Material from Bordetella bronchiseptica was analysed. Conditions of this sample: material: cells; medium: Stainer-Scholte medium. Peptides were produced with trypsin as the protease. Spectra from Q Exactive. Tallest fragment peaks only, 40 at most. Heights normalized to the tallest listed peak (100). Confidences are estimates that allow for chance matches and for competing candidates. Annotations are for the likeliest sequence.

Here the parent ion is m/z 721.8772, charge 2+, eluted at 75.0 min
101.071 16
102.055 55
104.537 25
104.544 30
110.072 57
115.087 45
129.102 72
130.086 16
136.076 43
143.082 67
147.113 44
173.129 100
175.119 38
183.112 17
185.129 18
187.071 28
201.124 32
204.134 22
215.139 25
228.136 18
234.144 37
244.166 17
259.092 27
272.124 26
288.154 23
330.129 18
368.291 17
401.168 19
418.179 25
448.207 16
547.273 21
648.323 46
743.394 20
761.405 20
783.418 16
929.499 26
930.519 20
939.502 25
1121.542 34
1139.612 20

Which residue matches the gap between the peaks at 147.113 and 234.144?
The distance between the peaks is 87.031, which fits the residue mass of serine (S), 87.032.

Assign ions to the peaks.
102.06 E immonium, 110.07 H immonium, 115.09 a2, 129.10 y1-H2O, 130.09 y1-NH3, 143.08 b2, 147.11 y1, 234.14 y2, 272.12 b3, 288.15 internal-SVT, 330.13 internal-AEE, 401.17 b4, 743.39 y7, 929.50 y9

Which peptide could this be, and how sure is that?
AAEELSVTHSAISK [confident, 99%]

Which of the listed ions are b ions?
b2, b3 and b4.

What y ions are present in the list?
y1, y2, y7 and y9.

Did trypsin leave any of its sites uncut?
Missed cleavages: none.